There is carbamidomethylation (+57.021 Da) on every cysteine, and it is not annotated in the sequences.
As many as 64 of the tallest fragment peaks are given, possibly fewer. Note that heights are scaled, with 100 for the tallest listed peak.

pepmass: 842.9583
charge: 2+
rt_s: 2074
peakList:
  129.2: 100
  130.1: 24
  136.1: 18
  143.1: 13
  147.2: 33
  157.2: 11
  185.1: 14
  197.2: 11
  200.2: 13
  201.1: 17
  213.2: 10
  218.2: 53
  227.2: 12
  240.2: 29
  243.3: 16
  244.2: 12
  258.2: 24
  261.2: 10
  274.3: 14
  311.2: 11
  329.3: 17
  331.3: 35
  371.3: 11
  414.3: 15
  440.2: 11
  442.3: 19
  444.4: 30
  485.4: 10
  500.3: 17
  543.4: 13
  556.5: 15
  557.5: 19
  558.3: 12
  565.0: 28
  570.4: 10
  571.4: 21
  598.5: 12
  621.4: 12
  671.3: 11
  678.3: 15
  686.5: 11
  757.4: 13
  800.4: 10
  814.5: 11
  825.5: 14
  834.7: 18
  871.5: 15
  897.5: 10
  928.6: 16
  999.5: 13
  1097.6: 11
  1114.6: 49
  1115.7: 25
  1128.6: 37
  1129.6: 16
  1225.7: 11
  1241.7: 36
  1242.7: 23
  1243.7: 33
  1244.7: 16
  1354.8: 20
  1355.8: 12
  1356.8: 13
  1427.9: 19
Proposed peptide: KEALEGENQELLLAK
Confidence in the match: 99%
Other candidates: none close
Modifications: none; Molecular formula: C73H125N19O26; Monoisotopic mass: 1683.9043 Da; Backbone bonds with an ion: 12 of 14; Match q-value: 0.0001; Taxon: Exaiptasia diaphana; Precursor neutral mass: 1683.902 Da; Order not fixed by the main ion series: K1-E2, G6-E7
Matched peaks: 129.2 y1-H2O+ | 147.2 y1+ | 200.2 y2-H2O+ | 218.2 y2+ | 240.2 b2-H2O+ | 258.2 b2+ | 311.2 b3-H2O+ | 329.3 b3+ | 331.3 y3+ | 414.3 a4+ | 442.3 b4+ | 444.4 y4+ | 500.3 b9++ | 543.4 a5+ | 557.5 y5+ | 571.4 b5+ | 621.4 b11++ | 686.5 y6+ | 757.4 b7+ | 814.5 y7+ | 871.5 b8+ | 928.6 y8+ | 999.5 b9+ | 1097.6 y10-NH3+ | 1114.6 y10+ | 1115.7 y10+ isotope | 1128.6 b10+ | 1129.6 b10+ isotope | 1225.7 y11-H2O+ | 1241.7 b11+ | 1242.7 b11+ isotope | 1243.7 y11+ | 1244.7 y11+ isotope | 1354.8 b12+ | 1355.8 b12+ isotope | 1356.8 y12+ | 1427.9 y13+

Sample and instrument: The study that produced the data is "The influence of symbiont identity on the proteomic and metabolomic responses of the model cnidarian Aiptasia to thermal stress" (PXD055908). Sample source (organism): Exaiptasia diaphana. The sample: material: host tissue fraction (symbionts removed). Cleaved with trypsin. Spectra from Orbitrap Fusion Lumos, fragmentation method HCD. Fragment masses are of low resolution, good to about 0.5 m/z.